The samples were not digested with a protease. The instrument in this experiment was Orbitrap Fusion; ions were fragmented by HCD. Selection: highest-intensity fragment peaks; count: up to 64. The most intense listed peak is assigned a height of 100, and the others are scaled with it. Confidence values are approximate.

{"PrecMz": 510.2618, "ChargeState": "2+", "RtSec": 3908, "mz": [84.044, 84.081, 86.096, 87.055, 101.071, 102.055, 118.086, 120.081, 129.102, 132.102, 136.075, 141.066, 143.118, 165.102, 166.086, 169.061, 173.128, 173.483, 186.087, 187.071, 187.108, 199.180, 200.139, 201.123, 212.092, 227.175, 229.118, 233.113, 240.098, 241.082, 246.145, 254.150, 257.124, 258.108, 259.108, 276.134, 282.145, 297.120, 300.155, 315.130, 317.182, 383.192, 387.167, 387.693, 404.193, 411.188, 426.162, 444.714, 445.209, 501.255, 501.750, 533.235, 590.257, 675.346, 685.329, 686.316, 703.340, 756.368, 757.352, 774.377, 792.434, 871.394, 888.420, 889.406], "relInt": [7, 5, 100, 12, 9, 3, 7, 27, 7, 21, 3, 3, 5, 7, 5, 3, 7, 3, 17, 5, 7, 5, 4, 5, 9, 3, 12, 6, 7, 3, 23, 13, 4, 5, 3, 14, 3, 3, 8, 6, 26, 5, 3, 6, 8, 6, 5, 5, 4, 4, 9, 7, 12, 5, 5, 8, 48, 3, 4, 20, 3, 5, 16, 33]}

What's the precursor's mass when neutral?
In daltons, 1018.509, from (m/z − 1.00728) × 2.

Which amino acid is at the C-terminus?
Leucine or isoleucine, symbol L/I.

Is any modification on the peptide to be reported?
No reportable modification.

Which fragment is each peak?
y1 (132.102) | y2 (246.145) | y3 (317.182) | b2 (276.134) | b3 (404.193) | b4 (533.235) | b5 (590.257) | b6 (703.340) | b7 (774.377) | b8 (888.420) | y2-NH3 (229.118) | y3-NH3 (300.155) | b2-NH3 (259.108) | b3-NH3 (387.167) | b6-H2O (685.329) | b6-NH3 (686.316) | b7-H2O (756.368) | b7-NH3 (757.352) | b8-NH3 (871.394) | a6 (675.346) | p-H2O^2 (501.255) | p-NH3^2 (501.750) | EG-H2O internal (169.061) | AN internal (186.087) | EG internal (187.071) | QE-H2O internal (240.098) | QQ internal (257.124) | QE internal (258.108) | QEG-H2O internal (297.120) | QEG internal (315.130) | imm. E-H2O (84.044) | imm. L/I (86.096) | imm. N (87.055) | imm. Q (101.071) | imm. E (102.055) | imm. F (120.081)

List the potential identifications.
FQQEGIANI
Certainty: almost certain, 98%

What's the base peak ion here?
The ion imm. L/I gives the peak at m/z 86.096; it corresponds to the immonium ion of leucine or isoleucine.